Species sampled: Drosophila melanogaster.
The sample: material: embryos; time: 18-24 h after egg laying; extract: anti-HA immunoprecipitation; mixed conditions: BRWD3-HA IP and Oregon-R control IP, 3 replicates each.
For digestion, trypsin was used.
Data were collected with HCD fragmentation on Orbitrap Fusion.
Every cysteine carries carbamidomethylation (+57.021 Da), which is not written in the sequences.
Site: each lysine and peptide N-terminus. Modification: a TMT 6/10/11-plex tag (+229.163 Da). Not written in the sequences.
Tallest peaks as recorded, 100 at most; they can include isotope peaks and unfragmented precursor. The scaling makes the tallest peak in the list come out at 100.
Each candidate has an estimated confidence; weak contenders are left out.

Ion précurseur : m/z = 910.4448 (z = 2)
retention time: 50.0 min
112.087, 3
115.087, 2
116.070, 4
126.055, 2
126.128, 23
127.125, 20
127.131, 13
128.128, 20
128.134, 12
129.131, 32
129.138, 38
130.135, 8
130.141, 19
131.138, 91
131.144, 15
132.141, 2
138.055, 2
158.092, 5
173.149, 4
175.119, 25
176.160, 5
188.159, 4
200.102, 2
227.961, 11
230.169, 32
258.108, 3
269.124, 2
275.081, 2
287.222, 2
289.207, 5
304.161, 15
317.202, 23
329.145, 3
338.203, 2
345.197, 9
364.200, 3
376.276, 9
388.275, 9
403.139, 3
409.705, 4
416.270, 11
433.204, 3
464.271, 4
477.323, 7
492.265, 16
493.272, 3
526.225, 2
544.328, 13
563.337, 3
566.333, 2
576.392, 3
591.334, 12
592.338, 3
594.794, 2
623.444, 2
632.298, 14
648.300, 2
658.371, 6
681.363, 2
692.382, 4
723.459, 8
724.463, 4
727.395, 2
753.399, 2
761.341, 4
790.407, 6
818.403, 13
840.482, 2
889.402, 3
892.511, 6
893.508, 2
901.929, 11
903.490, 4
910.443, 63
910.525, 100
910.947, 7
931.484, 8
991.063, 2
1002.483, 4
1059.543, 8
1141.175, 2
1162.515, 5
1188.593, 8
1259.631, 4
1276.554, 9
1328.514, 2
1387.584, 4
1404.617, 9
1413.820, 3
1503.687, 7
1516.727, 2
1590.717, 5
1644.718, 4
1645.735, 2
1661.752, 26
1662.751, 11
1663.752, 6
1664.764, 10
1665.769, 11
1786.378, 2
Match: SVQNCLQEAQEER
Match confidence: 99%
Lower-ranked matches: n/a
Mods: only the fixed ones; Mass error: +1.0 ppm; Explained intensity: 65%; Cleavages seen: 12 of 12; Protein: Rootletin, isoform D (Root, Q9VCD1); Position in protein: 734-746; Protein's organism: Drosophila melanogaster; Observed mass: 1818.875 Da; Residues whose order the peaks leave open: none
Peak identities: 112.087: imm(R-NH3) | 126.128: tag reporter | 127.125: tag reporter | 127.131: tag reporter | 128.128: tag reporter | 128.134: tag reporter | 129.131: tag reporter | 129.138: tag reporter | 130.135: tag reporter | 130.141: tag reporter | 131.138: tag reporter | 131.144: tag reporter | 132.141: tag reporter 13C | 158.092: y1-NH3 | 175.119: y1 | 200.102: int AQ | 230.169: whole tag | 258.108: int QE | 275.081: int NC | 289.207: a1 | 304.161: y2 | 317.202: b1 | 329.145: int QEA | 388.275: a2 | 403.139: int QNC | 416.270: b2 | 433.204: y3 | 544.328: b3 | 632.298: y5 | 658.371: b4 | 761.341: y6 | 790.407: a5 | 818.403: b5 | 889.402: y7 | 901.929: precursor-NH3^2+ | 903.490: a6 | 910.443: precursor^2+ | 910.947: precursor^2+ 13C | 931.484: b6 | 1002.483: y8 | 1059.543: b7 | 1162.515: y9 | 1188.593: b8 | 1259.631: b9 | 1276.554: y10 | 1387.584: y11-NH3 | 1404.617: y11 | 1503.687: y12 | 1516.727: b11